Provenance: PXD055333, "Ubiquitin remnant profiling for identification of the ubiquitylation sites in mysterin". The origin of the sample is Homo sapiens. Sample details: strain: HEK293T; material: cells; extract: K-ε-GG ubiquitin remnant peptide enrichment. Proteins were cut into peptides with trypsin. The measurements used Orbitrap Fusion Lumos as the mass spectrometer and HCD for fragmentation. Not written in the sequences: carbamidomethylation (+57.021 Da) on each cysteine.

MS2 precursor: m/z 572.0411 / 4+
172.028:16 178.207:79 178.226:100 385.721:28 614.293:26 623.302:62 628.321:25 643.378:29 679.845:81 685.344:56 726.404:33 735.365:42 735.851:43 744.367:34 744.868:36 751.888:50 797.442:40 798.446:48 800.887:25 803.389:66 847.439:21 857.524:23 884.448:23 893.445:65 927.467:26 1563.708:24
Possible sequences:
1. K[GG]HTGFLEISQHSQEFINR [90%]
Modified residues: a diglycine remnant of ubiquitin on K1; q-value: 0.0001; From protein: tRNA methyltransferase 10 homolog C (TRMT10C, Q7L0Y3); Location: 380-397
Peak annotations:
ion	m/z
y10-18^2	614.293
y10^2	623.302
b10^2	628.321
y11^2	679.845
b5	685.344
y12-18^2	735.365
y12-17^2	735.851
y12^2	744.367
y12^2 isotope	744.868
y7	893.445
b7	927.467